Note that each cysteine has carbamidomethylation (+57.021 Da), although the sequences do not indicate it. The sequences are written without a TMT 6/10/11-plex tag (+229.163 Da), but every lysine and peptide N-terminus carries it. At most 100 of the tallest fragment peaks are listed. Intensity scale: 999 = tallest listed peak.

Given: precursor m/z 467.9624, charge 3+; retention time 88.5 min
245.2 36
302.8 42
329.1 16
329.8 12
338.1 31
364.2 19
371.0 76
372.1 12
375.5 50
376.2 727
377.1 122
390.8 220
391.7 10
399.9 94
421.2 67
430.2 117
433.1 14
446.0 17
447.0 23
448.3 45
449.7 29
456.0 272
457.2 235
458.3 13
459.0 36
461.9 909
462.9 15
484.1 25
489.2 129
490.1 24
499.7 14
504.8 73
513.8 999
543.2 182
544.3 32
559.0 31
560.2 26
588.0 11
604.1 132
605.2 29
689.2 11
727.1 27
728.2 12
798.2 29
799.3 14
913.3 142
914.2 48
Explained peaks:
376.2,y1
489.2,y2
245.2,y2++
604.1,y3
302.8,y3++
338.1,y4++
430.2,y6++
543.2,b3
798.2,b6
399.9,b6++
913.3,b7
513.8,b8++
421.2,y6-H2O++
390.8,b6-H2O++
448.3,b7-H2O++
504.8,b8-H2O++
461.9,parent-H2O+++
377.1,y1 iso1
490.1,y2 iso1
544.3,b3 iso1
605.2,y3 iso1
799.3,b6 iso1
914.2,b7 iso1
What it could be: {"LTVPSADLK": "98%"}
Modifications: only the fixed ones; Calculated monoisotopic mass: 1400.8645 Da; Precursor error: +0.6 ppm; Explained intensity: 81%; Protein match: Sodium- and chloride-dependent GABA transporter 3 (Slc6a11, P31650); Organism: Mus musculus; Residues the ladder does not order: L1-V3, P4-S5

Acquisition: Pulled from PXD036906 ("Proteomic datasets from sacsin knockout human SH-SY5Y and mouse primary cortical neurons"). This one is from Mus musculus. Protease for the digest: trypsin. Fragmentation = CID. Fragment tolerance: 0.5 m/z.